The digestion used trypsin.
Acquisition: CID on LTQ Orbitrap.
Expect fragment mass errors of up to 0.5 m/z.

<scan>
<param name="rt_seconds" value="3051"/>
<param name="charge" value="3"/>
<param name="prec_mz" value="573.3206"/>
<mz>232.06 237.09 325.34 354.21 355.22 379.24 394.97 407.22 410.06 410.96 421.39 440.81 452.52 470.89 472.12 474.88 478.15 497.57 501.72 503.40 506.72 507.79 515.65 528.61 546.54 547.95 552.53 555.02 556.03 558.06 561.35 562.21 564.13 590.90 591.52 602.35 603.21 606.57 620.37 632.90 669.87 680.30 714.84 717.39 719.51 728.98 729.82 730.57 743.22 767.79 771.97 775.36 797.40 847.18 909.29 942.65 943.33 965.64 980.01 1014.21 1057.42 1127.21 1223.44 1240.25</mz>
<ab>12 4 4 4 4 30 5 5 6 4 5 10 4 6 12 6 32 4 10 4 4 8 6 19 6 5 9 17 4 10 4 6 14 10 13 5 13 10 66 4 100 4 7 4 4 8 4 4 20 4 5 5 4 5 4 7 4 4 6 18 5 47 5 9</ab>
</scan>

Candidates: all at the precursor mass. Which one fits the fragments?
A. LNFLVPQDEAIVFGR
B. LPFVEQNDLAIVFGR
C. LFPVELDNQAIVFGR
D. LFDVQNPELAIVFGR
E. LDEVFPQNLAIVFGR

Answer: D (LFDVQNPELAIVFGR).

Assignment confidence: 0.99
What each peak is:
- 232.06: y2
- 379.24: y3
- 472.12: b8++
- 478.15: y4
- 501.72: y9++
- 528.61: b9++
- 558.06: y10++
- 564.13: b10++
- 591.52: y5
- 603.21: b5
- 620.37: b11++
- 669.87: b12++
- 717.39: b6
- 775.36: y7
- 943.33: b8
- 1127.21: b10